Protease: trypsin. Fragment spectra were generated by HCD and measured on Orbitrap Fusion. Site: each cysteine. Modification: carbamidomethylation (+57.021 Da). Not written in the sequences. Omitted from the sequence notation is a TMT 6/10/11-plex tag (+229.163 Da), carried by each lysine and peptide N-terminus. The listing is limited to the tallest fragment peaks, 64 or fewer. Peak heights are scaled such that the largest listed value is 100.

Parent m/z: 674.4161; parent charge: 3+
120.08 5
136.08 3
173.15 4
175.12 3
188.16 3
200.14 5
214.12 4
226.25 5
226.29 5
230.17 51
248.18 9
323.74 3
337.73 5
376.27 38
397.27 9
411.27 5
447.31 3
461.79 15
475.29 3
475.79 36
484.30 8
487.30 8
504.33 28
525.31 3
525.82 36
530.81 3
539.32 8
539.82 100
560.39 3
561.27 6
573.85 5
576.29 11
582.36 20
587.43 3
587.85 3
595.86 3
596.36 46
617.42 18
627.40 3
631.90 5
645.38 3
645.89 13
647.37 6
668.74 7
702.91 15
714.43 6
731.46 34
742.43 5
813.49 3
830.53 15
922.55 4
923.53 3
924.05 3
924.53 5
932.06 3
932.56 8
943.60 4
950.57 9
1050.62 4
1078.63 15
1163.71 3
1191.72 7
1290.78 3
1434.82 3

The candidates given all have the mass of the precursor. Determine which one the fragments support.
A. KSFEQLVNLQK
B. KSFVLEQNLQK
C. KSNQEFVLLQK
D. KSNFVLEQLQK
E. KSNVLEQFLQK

A = KSFEQLVNLQK.

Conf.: 0.99
Peak labels: 120.08 [imm F], 214.12 [internal-VN], 230.17 [tag ion], 337.73 [b2++], 376.27 [y1+], 411.27 [b3++], 475.79 [b4++], 487.30 [y2-NH3+], 504.33 [y2+], 530.81 [b5-H2O++], 539.82 [b5++], 587.43 [b1+], 587.85 [b6-NH3++], 596.36 [b6++], 617.42 [y3+], 645.89 [b7++], 668.74 [p-NH3+++], 702.91 [b8++], 714.43 [y4-NH3+], 731.46 [y4+], 830.53 [y5+], 932.56 [b4-H2O+], 943.60 [y6+], 950.57 [b4+], 1078.63 [b5+], 1163.71 [a6+], 1191.72 [b6+], 1290.78 [b7+], 1434.82 [y10+]